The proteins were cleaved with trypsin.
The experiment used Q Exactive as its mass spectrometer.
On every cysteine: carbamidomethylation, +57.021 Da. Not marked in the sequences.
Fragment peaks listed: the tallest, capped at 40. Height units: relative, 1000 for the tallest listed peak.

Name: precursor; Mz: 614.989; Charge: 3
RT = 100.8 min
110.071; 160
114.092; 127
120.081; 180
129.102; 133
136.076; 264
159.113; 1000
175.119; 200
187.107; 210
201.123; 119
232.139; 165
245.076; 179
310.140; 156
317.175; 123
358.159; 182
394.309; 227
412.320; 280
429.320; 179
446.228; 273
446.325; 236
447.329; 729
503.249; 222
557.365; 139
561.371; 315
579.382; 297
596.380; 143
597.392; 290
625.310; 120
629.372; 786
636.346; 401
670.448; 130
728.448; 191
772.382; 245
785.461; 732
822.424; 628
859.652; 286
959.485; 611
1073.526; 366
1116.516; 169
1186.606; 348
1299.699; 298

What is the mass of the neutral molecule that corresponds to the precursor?
The neutral mass is 1841.945 Da, from (m/z − 1.00728) × 3.

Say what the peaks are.
m/z 175.12: y1 +R
m/z 232.14: y2 +G
m/z 636.35: y5 +QIY
m/z 822.42: y6 +W
m/z 959.49: y7 +H
m/z 1073.53: y8 +N
m/z 1186.61: y9 +L
m/z 1299.70: y10 +L
m/z 187.11: b2 +SV
m/z 159.11: a2
m/z 358.16: int EDI
m/z 110.07: immonium H
m/z 136.08: immonium Y

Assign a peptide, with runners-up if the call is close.
SVEDILLNHWQIYGR
Match probability: 0.99
Competing matches: n/a

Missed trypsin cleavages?
No missed sites.

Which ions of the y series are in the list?
y1, y2, y5, y6, y7, y8, y9 and y10.

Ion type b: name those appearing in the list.
b2.